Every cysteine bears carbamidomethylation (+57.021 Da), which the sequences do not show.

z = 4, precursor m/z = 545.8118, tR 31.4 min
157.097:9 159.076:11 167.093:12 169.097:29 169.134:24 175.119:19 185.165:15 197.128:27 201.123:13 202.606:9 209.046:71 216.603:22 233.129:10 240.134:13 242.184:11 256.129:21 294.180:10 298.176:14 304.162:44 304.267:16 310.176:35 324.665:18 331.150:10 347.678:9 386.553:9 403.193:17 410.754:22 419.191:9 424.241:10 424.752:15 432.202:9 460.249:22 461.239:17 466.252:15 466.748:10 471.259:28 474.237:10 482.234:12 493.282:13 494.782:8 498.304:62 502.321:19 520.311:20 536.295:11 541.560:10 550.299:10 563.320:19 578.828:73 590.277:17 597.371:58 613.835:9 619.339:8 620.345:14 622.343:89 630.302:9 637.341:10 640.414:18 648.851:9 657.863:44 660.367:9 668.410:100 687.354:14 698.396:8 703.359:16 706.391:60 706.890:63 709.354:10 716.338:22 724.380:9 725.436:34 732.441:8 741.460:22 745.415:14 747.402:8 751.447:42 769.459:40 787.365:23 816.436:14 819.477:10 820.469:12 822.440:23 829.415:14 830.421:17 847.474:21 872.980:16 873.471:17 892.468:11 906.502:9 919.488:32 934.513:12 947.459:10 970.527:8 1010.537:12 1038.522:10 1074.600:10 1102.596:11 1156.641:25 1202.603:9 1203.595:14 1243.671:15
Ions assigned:
y2 +YK	310.176
y4 +PL	520.311
y7 +PGA	745.415
y9++ +SR	494.782
y11 +PA	1156.641
y11++	578.828
y12 +S	1243.671
y12++	622.343
y13++ +A	657.863
y14++ +P	706.391
y14+++	471.259
b4	498.304
b5 +V	597.371
b6 +A	668.410
b7 +T	769.459
y12-NH3++	613.835
y13-H2O++	648.851
b7-H2O	751.447
b8-H2O++	424.752
b17-NH3++	822.440
a6	640.414
a7	741.460
p-NH3++++	541.560
int. PAS	256.129
y14++ isotope	706.890
Top hit: LRLDVATPASPASRPGAPLYK (confidence 0.99)
PTMs: none | Precursor mass error: +3.1 ppm | Intensity explained: 44% | Cleavages seen: 11 of 20 | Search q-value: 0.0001 | Source protein: CTP synthase (TGGT1_299210, A0A125YWQ6) | Measured neutral mass: 2179.218 Da

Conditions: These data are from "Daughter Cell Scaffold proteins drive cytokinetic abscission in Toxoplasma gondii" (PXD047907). Sample origin: Toxoplasma gondii GT1. Enzymatic digestion was performed using trypsin. The peptides were measured on Q Exactive.